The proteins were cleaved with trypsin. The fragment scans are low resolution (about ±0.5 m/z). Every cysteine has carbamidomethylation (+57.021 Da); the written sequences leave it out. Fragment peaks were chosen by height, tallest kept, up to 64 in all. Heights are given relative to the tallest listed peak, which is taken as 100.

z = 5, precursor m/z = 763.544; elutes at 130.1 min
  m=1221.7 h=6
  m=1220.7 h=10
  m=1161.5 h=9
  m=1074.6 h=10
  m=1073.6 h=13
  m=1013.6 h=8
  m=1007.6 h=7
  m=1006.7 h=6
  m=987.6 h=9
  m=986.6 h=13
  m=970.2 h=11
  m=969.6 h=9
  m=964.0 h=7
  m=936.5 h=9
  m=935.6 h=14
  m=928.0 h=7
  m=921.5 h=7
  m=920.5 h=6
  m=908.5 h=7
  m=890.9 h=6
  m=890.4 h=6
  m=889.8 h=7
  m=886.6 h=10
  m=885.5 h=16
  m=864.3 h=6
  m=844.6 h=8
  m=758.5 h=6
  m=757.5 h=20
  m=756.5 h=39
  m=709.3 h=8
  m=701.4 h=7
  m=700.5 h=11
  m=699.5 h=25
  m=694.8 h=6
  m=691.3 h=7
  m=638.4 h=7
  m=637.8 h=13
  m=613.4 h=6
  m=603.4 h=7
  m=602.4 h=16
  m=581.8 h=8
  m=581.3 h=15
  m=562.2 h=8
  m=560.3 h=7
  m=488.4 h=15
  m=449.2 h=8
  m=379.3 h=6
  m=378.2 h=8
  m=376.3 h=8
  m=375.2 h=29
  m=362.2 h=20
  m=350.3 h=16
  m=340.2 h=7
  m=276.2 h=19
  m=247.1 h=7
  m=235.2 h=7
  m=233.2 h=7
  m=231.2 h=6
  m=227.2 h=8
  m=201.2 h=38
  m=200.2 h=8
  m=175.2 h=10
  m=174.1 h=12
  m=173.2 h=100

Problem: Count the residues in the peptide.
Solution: 33 residues.

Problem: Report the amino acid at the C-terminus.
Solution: The residue is arginine (R).

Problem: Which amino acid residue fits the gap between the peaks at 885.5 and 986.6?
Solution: The gap equals 101.1 and corresponds to threonine (T), which has a residue mass of 101.0.

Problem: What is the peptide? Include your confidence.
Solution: TVMDDFAQFLDTCCKAADKDTCFSTEGPNLVTR
Estimated probability: 99%
Competing matches: n/a

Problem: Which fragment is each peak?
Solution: 173.2 [a2], 175.2 [y1], 201.2 [b2], 276.2 [y2], 350.3 [y6++], 375.2 [y3], 376.3 [y3 isotope], 488.4 [y4], 562.2 [b5], 602.4 [y5], 603.4 [y5 isotope], 637.8 [y17+++], 691.3 [b6-H2O], 699.5 [y6], 700.5 [y6 isotope], 709.3 [b6], 756.5 [y7], 757.5 [y7 isotope], 844.6 [y22+++], 885.5 [y8], 886.6 [y8 isotope], 890.4 [b8-H2O], 908.5 [b8], 969.6 [y9-NH3 or y25+++], 986.6 [y9], 987.6 [y9 isotope], 1073.6 [y10], 1074.6 [y10 isotope], 1161.5 [y30+++], 1220.7 [y11], 1221.7 [y11 isotope]

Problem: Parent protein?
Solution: Albumin (Alb, P07724), residues 570 to 602.

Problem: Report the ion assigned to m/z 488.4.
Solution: m/z: 488.4 | Ion: y4 | Description: the last 4 residues (LVTR), charge 1+

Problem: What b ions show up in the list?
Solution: b2, b5, b6 and b8.